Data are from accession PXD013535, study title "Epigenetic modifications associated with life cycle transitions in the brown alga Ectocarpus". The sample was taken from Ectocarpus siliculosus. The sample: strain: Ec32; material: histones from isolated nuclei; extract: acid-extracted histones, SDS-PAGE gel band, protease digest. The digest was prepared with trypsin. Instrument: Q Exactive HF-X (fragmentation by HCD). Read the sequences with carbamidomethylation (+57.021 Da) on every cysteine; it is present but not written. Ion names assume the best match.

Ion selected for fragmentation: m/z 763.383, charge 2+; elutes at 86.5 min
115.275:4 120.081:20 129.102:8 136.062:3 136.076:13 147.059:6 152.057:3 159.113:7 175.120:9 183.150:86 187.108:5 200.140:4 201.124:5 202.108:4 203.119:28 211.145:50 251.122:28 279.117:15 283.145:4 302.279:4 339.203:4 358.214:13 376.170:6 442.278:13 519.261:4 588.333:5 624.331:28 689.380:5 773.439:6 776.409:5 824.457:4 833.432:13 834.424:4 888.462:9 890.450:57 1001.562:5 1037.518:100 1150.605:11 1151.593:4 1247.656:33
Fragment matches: 1037.518 y10 | 183.150 internal PI-CO | 890.450 y9 | 211.145 internal PI | 1247.656 y12 | 624.331 y12++ | 251.122 a2 | 120.081 imm F | 279.117 b2 | 833.432 y8 | 358.214 internal PIF | 1150.605 y11 | 175.120 y1 | 376.170 b3 | 588.333 y5 | 776.409 y7 | 689.380 y6 | 519.261 y10++
Peptide call: FMPIFGGSTGGWLR (99%)
Elemental formula: C72H104N18O17S
Theoretical neutral mass: 1524.7548 Da
Share of listed intensity explained: 77%
Backbone bonds with an ion: 9 of 13
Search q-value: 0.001
Protein: Photosystem I reaction center subunit II (psaD, D1J785)
Location: 8-21
Taxon: Ectocarpus siliculosus
Precursor neutral mass: 1524.751 Da
Order taken from the database: F1-M2, G10-L13